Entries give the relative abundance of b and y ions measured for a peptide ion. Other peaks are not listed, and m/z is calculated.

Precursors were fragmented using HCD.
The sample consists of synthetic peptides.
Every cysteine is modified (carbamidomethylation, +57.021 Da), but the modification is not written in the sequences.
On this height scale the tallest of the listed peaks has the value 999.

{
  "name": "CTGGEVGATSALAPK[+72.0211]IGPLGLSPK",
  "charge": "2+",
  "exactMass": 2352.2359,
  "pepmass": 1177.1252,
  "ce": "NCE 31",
  "peaks": [[147.11, 53, "y1"], [244.17, 178, "y2"], [319.11, 30, "b3"], [331.20, 167, "y3"], [376.13, 31, "b4"], [444.28, 59, "y4"], [501.30, 65, "y5"], [661.26, 126, "b7"], [711.44, 79, "y7"], [768.46, 339, "y8"], [833.35, 7, "b9"], [881.55, 138, "y9"], [1081.66, 18, "y10"], [1104.07, 14, "b23++"], [1178.71, 999, "y11"], [1249.75, 295, "y12"], [1362.84, 112, "y13"], [1433.87, 76, "y14"], [1520.90, 81, "y15"], [1621.95, 96, "y16"], [1642.81, 10, "b17"], [1692.99, 24, "y17"], [1750.01, 113, "y18"]]
}

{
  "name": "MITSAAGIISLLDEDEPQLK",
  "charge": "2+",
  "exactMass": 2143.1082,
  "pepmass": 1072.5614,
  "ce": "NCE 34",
  "peaks": [[147.11, 52, "y1"], [245.13, 191, "b2"], [260.20, 113, "y2"], [346.18, 90, "b3"], [388.26, 33, "y3"], [433.21, 18, "b4"], [485.31, 999, "y4"], [504.25, 46, "b5"], [575.29, 45, "b6"], [614.35, 217, "y5"], [632.31, 131, "b7"], [700.37, 15, "y12++"], [729.38, 110, "y6"], [745.39, 60, "b8"], [858.42, 139, "y7"], [973.45, 208, "y8"], [1086.53, 176, "y9"], [1199.62, 95, "y10"], [1286.65, 312, "y11"], [1399.73, 235, "y12"], [1512.82, 51, "y13"], [1569.84, 140, "y14"], [1640.87, 79, "y15"], [1711.91, 19, "y16"]]
}

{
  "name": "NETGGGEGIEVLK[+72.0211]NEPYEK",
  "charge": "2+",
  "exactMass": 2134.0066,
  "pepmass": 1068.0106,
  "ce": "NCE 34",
  "peaks": [[147.11, 86, "y1"], [244.09, 407, "b2"], [276.16, 120, "y2"], [345.14, 113, "b3"], [402.16, 46, "b4"], [459.18, 50, "b5"], [536.27, 999, "y4"], [665.31, 110, "y5"], [702.27, 45, "b8"], [779.36, 377, "y6"], [815.35, 63, "b9"], [979.47, 369, "y7"], [1092.56, 319, "y8"], [1191.63, 192, "y9"], [1320.67, 247, "y10"], [1356.66, 80, "b13"], [1433.75, 77, "y11"], [1490.77, 201, "y12"]]
}

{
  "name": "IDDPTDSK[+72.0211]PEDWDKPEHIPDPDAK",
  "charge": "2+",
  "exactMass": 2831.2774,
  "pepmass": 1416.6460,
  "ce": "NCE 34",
  "peaks": [[218.15, 245, "y2"], [333.18, 42, "y3"], [344.15, 72, "b3"], [430.23, 999, "y4"], [542.25, 34, "b5"], [545.26, 27, "y5"], [642.31, 566, "y6"], [657.27, 52, "b6"], [744.30, 73, "b7"], [755.39, 71, "y7"], [892.45, 49, "y8"], [944.42, 133, "b8"], [944.94, 59, "y16++"], [1021.49, 26, "y9"], [1045.00, 29, "y17++"], [1088.51, 39, "y18++"], [1118.55, 196, "y10"], [1245.08, 61, "y21++"], [1246.64, 136, "y11"], [1361.67, 37, "y12"], [1547.75, 41, "y13"], [1662.78, 24, "y14"], [1888.87, 104, "y16"]]
}

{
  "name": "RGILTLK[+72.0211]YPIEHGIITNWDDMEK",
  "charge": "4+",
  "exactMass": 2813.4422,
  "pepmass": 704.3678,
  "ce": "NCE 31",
  "peaks": [[147.11, 129, "y1"], [271.18, 27, "b5++"], [276.16, 150, "y2"], [327.21, 22, "b3"], [407.20, 91, "y3"], [412.17, 16, "y6++"], [427.78, 30, "b7++"], [440.30, 170, "b4"], [469.19, 30, "y7++"], [509.31, 37, "b8++"], [519.71, 12, "y8++"], [522.22, 144, "y4"], [541.35, 276, "b5"], [576.26, 13, "y9++"], [637.25, 90, "y5"], [654.43, 403, "b6"], [729.84, 128, "y12++"], [758.71, 7, "y18+++"], [794.36, 67, "y13++"], [823.33, 129, "y6"], [850.90, 87, "y14++"], [854.55, 322, "b7"], [889.02, 69, "b15++"], [899.43, 999, "y15++"], [937.37, 59, "y7"], [980.96, 321, "y16++"], [996.57, 48, "b17++"], [1017.61, 91, "b8"], [1038.42, 96, "y8"], [1081.02, 128, "y17++"], [1137.56, 25, "y18++"], [1700.79, 15, "y14"], [1960.91, 9, "y16"]]
}

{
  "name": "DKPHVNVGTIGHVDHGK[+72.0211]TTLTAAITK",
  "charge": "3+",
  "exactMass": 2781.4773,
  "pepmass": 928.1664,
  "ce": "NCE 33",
  "peaks": [[147.11, 358, "y1"], [244.13, 234, "b2"], [248.16, 999, "y2"], [361.24, 205, "y3"], [432.28, 163, "y4"], [478.24, 262, "b4"], [503.32, 162, "y5"], [577.31, 235, "b5"], [604.37, 205, "y6"], [657.37, 189, "y12++"], [691.35, 122, "b6"], [717.45, 102, "y7"], [790.42, 198, "b7"], [847.44, 686, "b8"], [919.55, 132, "y9"], [968.53, 114, "y18++"], [997.04, 389, "y19++"], [1090.07, 275, "b20++"], [1103.59, 355, "y21++"], [1118.60, 113, "b11"], [1153.13, 330, "y22++"], [1176.11, 172, "b22++"], [1176.68, 162, "y11"], [1211.63, 300, "b23++"], [1221.66, 131, "y23++"], [1313.74, 169, "y12"], [1428.77, 212, "y13"]]
}

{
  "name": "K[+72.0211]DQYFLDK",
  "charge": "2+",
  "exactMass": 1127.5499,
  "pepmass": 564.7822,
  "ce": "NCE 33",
  "peaks": [[147.11, 715, "y1"], [262.14, 296, "y2"], [316.15, 204, "b2"], [375.22, 325, "y3"], [434.22, 42, "b6++"], [444.21, 203, "b3"], [522.29, 999, "y4"], [607.27, 68, "b4"], [685.36, 167, "y5"], [813.41, 126, "y6"], [928.44, 312, "y7"]]
}

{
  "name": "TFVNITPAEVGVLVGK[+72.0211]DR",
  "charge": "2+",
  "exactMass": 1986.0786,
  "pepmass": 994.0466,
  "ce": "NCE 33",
  "peaks": [[175.12, 97, "y1"], [249.12, 285, "b2"], [290.15, 19, "y2"], [348.19, 89, "b3"], [462.23, 103, "b4"], [490.26, 17, "y3"], [547.28, 103, "y4"], [575.32, 64, "b5"], [646.35, 47, "y5"], [656.37, 14, "y12++"], [676.37, 32, "b6"], [706.89, 16, "y13++"], [759.44, 64, "y6"], [858.50, 22, "y7"], [915.53, 141, "y8"], [1014.59, 123, "y9"], [1143.64, 43, "y10"], [1214.67, 48, "y11"], [1311.73, 999, "y12"], [1412.77, 375, "y13"], [1525.86, 66, "y14"], [1639.90, 61, "y15"]]
}

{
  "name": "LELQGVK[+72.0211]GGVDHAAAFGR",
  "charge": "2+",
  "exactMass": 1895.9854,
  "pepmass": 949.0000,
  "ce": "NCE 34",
  "peaks": [[175.12, 143, "y1"], [232.14, 193, "y2"], [243.13, 619, "b2"], [356.22, 127, "b3"], [379.21, 147, "y3"], [450.25, 199, "y4"], [484.28, 52, "b4"], [521.28, 189, "y5"], [529.26, 67, "y11++"], [541.30, 74, "b5"], [592.32, 208, "y6"], [629.32, 149, "y12++"], [640.37, 39, "b6"], [678.85, 20, "y13++"], [707.37, 122, "y14++"], [729.38, 719, "y7"], [827.94, 74, "y16++"], [840.48, 22, "b7"], [844.41, 194, "y8"], [943.47, 90, "y9"], [1000.50, 223, "y10"], [1057.52, 999, "y11"], [1257.63, 869, "y12"], [1356.70, 150, "y13"], [1413.72, 584, "y14"], [1447.75, 39, "b14"], [1541.78, 80, "y15"], [1654.87, 29, "y16"]]
}

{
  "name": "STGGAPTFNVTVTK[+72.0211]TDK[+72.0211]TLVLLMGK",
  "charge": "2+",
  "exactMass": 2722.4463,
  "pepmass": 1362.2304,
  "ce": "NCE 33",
  "peaks": [[147.11, 452, "y1"], [204.13, 598, "y2"], [335.17, 751, "y3"], [374.17, 192, "b5"], [448.26, 693, "y4"], [561.34, 999, "y5"], [660.41, 431, "y6"], [773.50, 300, "y7"], [833.38, 289, "b9"], [874.54, 497, "y8"], [1074.66, 332, "y9"], [1189.69, 268, "y10"], [1290.73, 380, "y11"], [1490.85, 279, "y12"], [1591.90, 674, "y13"], [1690.97, 310, "y14"], [1792.01, 623, "y15"]]
}

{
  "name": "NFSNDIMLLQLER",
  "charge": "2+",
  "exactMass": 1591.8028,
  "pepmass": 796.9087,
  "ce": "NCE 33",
  "peaks": [[175.12, 299, "y1"], [262.12, 316, "b2"], [304.16, 95, "y2"], [349.15, 105, "b3"], [417.25, 153, "y3"], [545.30, 300, "y4"], [578.22, 82, "b5"], [658.39, 414, "y5"], [691.30, 24, "b6"], [771.47, 488, "y6"], [902.51, 999, "y7"], [1015.60, 431, "y8"], [1130.62, 326, "y9"], [1244.67, 391, "y10"], [1331.70, 829, "y11"]]
}

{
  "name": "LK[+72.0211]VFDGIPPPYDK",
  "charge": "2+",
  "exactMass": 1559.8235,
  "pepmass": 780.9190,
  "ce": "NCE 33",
  "peaks": [[147.11, 92, "y1"], [262.14, 42, "y2"], [314.21, 579, "b2"], [413.28, 134, "b3"], [425.20, 20, "y3"], [522.26, 103, "y4"], [619.31, 280, "y5"], [716.36, 999, "y6"], [732.39, 16, "b6"], [829.45, 19, "y7"], [886.47, 34, "y8"], [1001.49, 74, "y9"], [1148.56, 103, "y10"], [1247.63, 74, "y11"]]
}

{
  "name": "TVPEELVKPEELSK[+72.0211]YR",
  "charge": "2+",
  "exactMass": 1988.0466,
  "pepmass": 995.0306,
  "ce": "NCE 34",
  "peaks": [[175.12, 84, "y1"], [201.12, 35, "b2"], [338.18, 14, "y2"], [538.30, 11, "y3"], [547.28, 8, "y8++"], [556.26, 24, "b5"], [611.33, 42, "y9++"], [625.33, 30, "y4"], [626.33, 13, "b11++"], [669.35, 28, "b6"], [717.40, 7, "y11++"], [738.41, 47, "y5"], [768.41, 6, "b7"], [781.92, 35, "y12++"], [846.45, 8, "y13++"], [867.46, 45, "y6"], [894.97, 316, "y14++"], [944.51, 8, "y15++"], [996.50, 43, "y7"], [1093.55, 999, "y8"], [1221.65, 399, "y9"], [1320.72, 200, "y10"], [1433.80, 75, "y11"], [1562.84, 35, "y12"], [1691.89, 21, "y13"], [1788.94, 72, "y14"]]
}

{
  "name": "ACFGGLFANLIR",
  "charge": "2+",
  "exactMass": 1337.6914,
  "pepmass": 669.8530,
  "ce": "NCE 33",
  "peaks": [[175.12, 296, "y1"], [232.08, 479, "b2"], [288.20, 98, "y2"], [401.29, 46, "y3"], [515.33, 85, "y4"], [586.37, 237, "y5"], [733.44, 420, "y6"], [846.52, 150, "y7"], [903.54, 248, "y8"], [960.56, 999, "y9"], [1107.63, 982, "y10"]]
}